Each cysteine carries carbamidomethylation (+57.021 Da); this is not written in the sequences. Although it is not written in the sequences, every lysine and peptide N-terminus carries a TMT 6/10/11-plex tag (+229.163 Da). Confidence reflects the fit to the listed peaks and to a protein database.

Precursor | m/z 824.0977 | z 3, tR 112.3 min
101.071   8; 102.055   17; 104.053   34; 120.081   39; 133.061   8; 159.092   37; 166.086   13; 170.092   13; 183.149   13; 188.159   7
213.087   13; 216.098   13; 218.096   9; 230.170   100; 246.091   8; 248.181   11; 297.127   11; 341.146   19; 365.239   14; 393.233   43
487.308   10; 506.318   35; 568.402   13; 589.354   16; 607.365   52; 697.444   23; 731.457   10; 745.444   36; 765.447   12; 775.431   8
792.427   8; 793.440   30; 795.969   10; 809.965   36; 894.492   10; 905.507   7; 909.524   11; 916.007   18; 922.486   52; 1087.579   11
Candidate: YLTWEPLKEPDQTNMF - almost certain, 99%
Calculated monoisotopic mass: 2469.2656 Da; Bonds covered: 10 of 15; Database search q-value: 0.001; Neutral mass: 2469.271 Da; Cleavage: one end was not made by the enzyme; Residues whose order the peaks leave open: P6-K8, P10-D11, Q12-N14
What each peak is: imm(Q) = 101.071, imm(E) = 102.055, imm(M) = 104.053, imm(F) = 120.081, imm(W) = 159.092, y1+ = 166.086, int. PD = 213.087, int. TN = 216.098, int. NM-CO = 218.096, whole tag = 230.170, int. NM = 246.091, y2+ = 297.127, int. PDQ = 341.146, a1+ = 365.239, b1+ = 393.233, int. KE = 487.308, b2+ = 506.318, int. PLK = 568.402, b3-H2O+ = 589.354, b3+ = 607.365, int. EPLK = 697.444, b8++ = 745.444, a4+ = 765.447, b4-H2O+ = 775.431, b4+ = 793.440, b9++ = 809.965, a5+ = 894.492, int. PLKEPD = 909.524, b11++ = 916.007, b5+ = 922.486, b14++ = 1087.579

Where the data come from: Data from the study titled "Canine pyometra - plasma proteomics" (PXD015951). Species of origin: Canis lupus familiaris. Sample conditions: material: blood plasma. Proteins were subjected to digestion with trypsin. Analysis was carried out on Q Exactive Plus.